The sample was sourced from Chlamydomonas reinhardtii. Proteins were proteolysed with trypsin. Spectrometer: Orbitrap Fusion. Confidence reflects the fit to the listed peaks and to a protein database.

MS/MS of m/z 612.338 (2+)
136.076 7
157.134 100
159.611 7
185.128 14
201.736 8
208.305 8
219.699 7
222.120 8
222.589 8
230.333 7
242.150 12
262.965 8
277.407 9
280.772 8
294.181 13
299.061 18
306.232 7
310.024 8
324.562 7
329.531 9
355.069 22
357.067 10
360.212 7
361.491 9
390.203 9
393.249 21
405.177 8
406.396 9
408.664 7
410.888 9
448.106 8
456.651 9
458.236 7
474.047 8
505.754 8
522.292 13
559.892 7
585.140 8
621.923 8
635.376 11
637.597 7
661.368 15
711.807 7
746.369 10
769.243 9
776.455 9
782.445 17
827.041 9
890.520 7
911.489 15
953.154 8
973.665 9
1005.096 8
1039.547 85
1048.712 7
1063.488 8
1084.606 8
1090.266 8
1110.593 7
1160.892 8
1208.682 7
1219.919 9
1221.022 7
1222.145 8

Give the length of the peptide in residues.
Number of residues: 11.

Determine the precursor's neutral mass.
Using (m/z − 1.00728) × 2, the mass is 1222.661 Da.

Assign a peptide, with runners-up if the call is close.
* AIGAEFIEVFK, probability 0.99

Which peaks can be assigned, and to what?
294.181 [y2+]; 393.249 [y3+]; 522.292 [y4+]; 635.376 [y5+]; 782.445 [y6+]; 911.489 [y7+]; 1039.547 [y9+]; 185.128 [b2+]; 242.150 [b3+]; 157.134 [a2+]; 390.203 [int EFI]; 405.177 [int GAEF]

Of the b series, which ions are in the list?
b2 and b3.

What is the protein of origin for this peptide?
GMP synthase [glutamine-hydrolyzing] (CHLRE_02g092900v5, Q84UB2), residues 311 to 321.